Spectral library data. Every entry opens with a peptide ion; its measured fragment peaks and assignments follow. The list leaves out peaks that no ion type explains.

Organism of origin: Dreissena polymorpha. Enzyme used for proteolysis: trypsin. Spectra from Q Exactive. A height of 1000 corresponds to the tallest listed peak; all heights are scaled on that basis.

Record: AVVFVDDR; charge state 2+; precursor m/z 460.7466
[
72.08,1000 Imm-V
120.08,559 Imm-F
143.12,478 a2+
158.09,48 y1-NH3+
171.11,318 b2+
175.12,299 y1+
219.15,140 internal VF-CO
247.14,71 internal VF
270.18,48 b3+
273.12,30 y2-NH3+
290.15,322 y2+
388.14,25 y3-NH3+
405.17,56 y3+
504.24,140 y4+
651.31,273 y5+
750.38,160 y6+
]
Probability correct: 99%

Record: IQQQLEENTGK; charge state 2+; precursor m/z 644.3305
[
101.07,364 Imm-Q
102.06,67 Imm-E
129.10,957 y1-H2O+
130.09,197 y1-NH3+
147.11,346 y1+
204.13,293 y2+
214.15,87 a2+
225.12,605 b2-NH3+
242.15,1000 b2+
243.13,87 internal LE
257.12,335 internal QQ
259.09,67 internal EE
305.18,376 y3+
352.20,72 b3-H2O+
353.18,295 b3-NH3+
370.21,278 b3+
419.23,441 y4+
514.75,260 y9-H2O++
530.26,295 y5-H2O+
548.27,514 y5+
578.79,350 y10-H2O++
659.30,109 y6-H2O+
677.31,689 y6+
772.38,96 y7-H2O+
790.40,687 y7+
900.44,84 y8-H2O+
901.43,353 y8-NH3+
918.44,266 y8+
1028.50,270 y9-H2O+
1029.48,723 y9-NH3+
1046.52,505 y9+
]
Probability correct: 99%

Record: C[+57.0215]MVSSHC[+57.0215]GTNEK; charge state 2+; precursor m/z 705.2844
[
110.07,162 Imm-H
129.10,245 y1-H2O+
130.09,118 y1-NH3+
133.04,119 a1+
147.11,152 y1+
264.08,927 a2+
292.08,1000 b2+
391.15,157 b3+
548.27,202 y5+
845.35,186 y7+
1019.42,733 y9+
1118.48,467 y10+
]
Probability correct: 99%

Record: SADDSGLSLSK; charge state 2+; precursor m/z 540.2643
[
84.08,173 Imm-K-NH3
86.10,215 Imm-L/I
88.04,29 Imm-D
129.10,260 y1-H2O+
130.09,70 y1-NH3+
131.08,1000 a2+
141.07,14 b2-H2O+
143.12,43 internal GL-CO
147.11,130 y1+
159.08,470 b2+
171.11,27 internal GL
185.06,29 internal DS-H2O
187.07,33 internal AD
201.12,35 internal LS
203.07,36 internal DS
216.13,35 y2-H2O+
231.06,38 internal DD
234.14,167 y2+
258.14,35 internal SGL
274.10,76 b3+
345.18,29 internal SGLS
347.23,78 y3+
373.17,14 internal DSGL
375.11,15 internal DDSG
416.25,15 y4-H2O+
434.26,164 y4+
547.34,41 y5+
604.37,125 y6+
691.40,156 y7+
806.42,125 y8+
921.45,281 y9+
]
Probability correct: 99%